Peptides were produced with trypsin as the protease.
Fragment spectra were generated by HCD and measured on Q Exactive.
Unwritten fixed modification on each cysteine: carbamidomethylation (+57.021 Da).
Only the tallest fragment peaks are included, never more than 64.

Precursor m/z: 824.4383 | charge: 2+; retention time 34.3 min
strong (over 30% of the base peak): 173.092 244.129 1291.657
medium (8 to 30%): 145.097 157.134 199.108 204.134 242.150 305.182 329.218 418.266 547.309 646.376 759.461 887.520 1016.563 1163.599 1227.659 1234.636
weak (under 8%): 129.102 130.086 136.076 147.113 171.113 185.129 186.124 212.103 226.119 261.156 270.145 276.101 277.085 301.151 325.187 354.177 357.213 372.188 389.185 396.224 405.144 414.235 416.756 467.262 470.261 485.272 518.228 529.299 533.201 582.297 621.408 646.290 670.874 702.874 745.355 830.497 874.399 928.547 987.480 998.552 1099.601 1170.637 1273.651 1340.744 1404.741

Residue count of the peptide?
Residue count: 17.

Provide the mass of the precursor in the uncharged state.
M = (m/z − 1.00728) × 2 = 1646.862 Da.

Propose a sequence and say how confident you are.
TAAIGAM(+15.99)EGALVELTGK
ID confidence: confident, 99%

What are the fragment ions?
147.113,y1
204.134,y2
305.182,y3
418.266,y4
547.309,y5
646.376,y6
759.461,y7
830.497,y8
887.520,y9
1016.563,y10
1163.599,y11
582.297,y11²⁺
1234.636,y12
1291.657,y13
1404.741,y14
702.874,y14²⁺
173.092,b2
244.129,b3
357.213,b4
414.235,b5
485.272,b6
129.102,y1-H2O
130.086,y1-NH3
186.124,y2-H2O
529.299,y5-H2O
998.552,y10-H2O
1099.601,y11-CH4SO
1170.637,y12-CH4SO
1227.659,y13-CH4SO
1273.651,y13-H2O
1340.744,y14-CH4SO
670.874,y14-CH4SO²⁺
226.119,b3-H2O
396.224,b5-H2O
467.262,b6-H2O
145.097,a2
329.218,a4
157.134,internal AI-CO
171.113,internal IG
185.129,internal AI
242.150,internal AIG
276.101,internal GAM(+15.99)
277.085,internal M(+15.99)E
389.185,internal IGAM(+15.99)
405.144,internal GAM(+15.99)E

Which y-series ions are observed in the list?
y1, y2, y3, y4, y5, y6, y7, y8, y9, y10, y11, y12, y13 and y14.